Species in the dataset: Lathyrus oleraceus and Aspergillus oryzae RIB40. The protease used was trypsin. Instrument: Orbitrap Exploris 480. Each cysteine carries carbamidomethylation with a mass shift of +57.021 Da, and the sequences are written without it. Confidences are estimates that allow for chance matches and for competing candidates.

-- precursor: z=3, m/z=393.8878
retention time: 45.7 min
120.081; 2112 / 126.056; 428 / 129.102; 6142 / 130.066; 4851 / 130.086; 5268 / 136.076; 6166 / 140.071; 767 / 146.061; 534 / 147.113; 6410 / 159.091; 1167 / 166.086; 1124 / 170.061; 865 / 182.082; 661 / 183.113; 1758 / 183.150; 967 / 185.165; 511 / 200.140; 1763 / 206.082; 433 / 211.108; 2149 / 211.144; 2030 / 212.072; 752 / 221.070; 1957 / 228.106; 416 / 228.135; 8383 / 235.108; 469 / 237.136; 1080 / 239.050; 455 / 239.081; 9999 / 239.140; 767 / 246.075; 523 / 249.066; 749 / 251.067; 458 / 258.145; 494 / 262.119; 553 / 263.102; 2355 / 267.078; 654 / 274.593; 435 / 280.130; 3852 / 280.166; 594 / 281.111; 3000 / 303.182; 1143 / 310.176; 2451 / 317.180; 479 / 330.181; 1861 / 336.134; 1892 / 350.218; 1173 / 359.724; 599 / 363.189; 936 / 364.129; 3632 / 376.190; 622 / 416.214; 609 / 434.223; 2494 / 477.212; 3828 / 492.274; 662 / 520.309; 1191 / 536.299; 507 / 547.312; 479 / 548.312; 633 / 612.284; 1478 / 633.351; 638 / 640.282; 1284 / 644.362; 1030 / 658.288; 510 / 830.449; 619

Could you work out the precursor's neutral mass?
Result 1178.642 Da; calc: (m/z − 1.00728) × 3.

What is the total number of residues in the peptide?
10 amino acid residues.

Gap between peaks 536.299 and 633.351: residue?
The difference is 97.052, which corresponds to proline (P), residue mass 97.053.

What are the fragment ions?
147.11,y1
363.19,y3
434.22,y4
547.31,y5
644.36,y6
830.45,y7
350.22,b3
536.30,b4
633.35,b5
317.18,b5^2+
129.10,y1-H2O
130.09,y1-NH3
258.15,y2-H2O
130.07,y2-NH3^2+
416.21,y4-H2O
185.17,a2
159.09,Imm-W

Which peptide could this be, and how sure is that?
LVHWPIASEK [99%]